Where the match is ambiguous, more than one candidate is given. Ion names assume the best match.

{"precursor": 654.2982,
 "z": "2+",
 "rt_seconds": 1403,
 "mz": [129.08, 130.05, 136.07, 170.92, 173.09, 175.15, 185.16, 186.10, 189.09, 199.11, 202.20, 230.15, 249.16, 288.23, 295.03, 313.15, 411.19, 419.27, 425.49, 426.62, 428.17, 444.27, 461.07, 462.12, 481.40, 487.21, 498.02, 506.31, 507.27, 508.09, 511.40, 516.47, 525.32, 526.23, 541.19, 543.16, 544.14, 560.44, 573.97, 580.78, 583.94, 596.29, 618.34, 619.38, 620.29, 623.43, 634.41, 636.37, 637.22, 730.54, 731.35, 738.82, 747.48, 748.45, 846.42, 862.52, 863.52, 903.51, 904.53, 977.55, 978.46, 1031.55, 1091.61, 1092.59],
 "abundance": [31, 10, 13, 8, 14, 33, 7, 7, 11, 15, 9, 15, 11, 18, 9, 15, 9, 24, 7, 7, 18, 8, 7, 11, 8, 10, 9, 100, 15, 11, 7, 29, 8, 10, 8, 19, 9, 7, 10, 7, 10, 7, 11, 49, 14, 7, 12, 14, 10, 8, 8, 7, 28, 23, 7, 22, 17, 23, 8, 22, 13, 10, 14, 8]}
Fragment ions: y1 at 175.15, a2 at 189.09, b2-H2O at 199.11, y2 at 288.23, b3-H2O at 313.15, y3 at 419.27, b4-H2O at 428.17, y4 at 506.31, y4 13C at 507.27, b5-H2O at 543.16, y10-H2O(2+) at 580.78, y5 at 619.38, y5 13C at 620.29, y6 at 747.48, y7 at 862.52, y8 at 977.55, y8 13C at 978.46, y9 at 1091.61, y9 13C at 1092.59
Rank 1: ESNDDQISMIR
P(correct): 99%
Modified residues: none
Elemental formula: C51H86N16O22S
Precursor mass error: -0.4 ppm
Share of listed intensity explained: 48%
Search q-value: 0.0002
Source protein: cellulase (Ccel_0649, B8I7A6)
Taxon: Ruminiclostridium cellulolyticum
Precursor neutral mass: 1306.582 Da
Order taken from the database: E1-S2

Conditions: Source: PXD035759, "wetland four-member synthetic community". The sample: organism: Ruminiclostridium cellulolyticum + Desulfovibrio vulgaris + Methanospirillum hungatei + Methanosaeta concilii; strain: H10 + Hildenborough + JF-1 + GP6; material: cells (quad-culture cell pellet); medium: modified VM medium with 10 g/L cellulose. The peptides come from proteins digested with trypsin. Mass spectrometer LTQ Orbitrap Elite, fragmentation HCD. Fragment masses are of low resolution, good to about 0.5 m/z.